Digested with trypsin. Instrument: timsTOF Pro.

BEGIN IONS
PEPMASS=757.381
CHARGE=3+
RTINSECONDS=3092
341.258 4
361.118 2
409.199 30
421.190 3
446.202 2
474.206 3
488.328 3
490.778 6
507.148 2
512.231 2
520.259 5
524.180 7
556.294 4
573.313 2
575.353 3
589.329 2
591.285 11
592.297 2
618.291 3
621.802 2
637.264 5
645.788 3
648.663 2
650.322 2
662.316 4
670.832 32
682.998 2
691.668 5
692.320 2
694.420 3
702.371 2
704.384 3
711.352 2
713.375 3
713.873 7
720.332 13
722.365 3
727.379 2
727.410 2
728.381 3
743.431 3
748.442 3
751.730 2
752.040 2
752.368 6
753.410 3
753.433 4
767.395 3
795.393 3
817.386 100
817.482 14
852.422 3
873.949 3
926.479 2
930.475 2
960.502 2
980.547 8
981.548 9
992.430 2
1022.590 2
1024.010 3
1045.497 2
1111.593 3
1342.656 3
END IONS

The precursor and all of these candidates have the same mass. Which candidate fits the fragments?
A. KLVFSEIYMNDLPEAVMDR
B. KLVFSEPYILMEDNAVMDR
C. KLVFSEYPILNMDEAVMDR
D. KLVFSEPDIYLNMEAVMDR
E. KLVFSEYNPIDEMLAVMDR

KLVFSEIYMNDLPEAVMDR, candidate A. A count of matched b and y ions gives 20 for A, 7 for B, 8 for C, 8 for D and 7 for E.

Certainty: very strong, 99%
Ion assignments: 341.258 = b3; 361.118 = internal MND; 409.199 = y7(2+); 421.190 = y3; 474.206 = internal MNDL; 488.328 = b4; 490.778 = b8(2+); 520.259 = y4; 524.180 = internal YMND; 556.294 = b9(2+); 575.353 = b5; 591.285 = y5; 645.788 = y11(2+); 662.316 = b11-NH3(2+); 670.832 = b11(2+); 704.384 = b6; 720.332 = y6; 727.379 = b12(2+); 767.395 = b13-NH3(2+); 817.386 = y7; 817.482 = b7; 930.475 = y8; 980.547 = b8; 981.548 = b8 isotope; 1045.497 = y9; 1111.593 = b9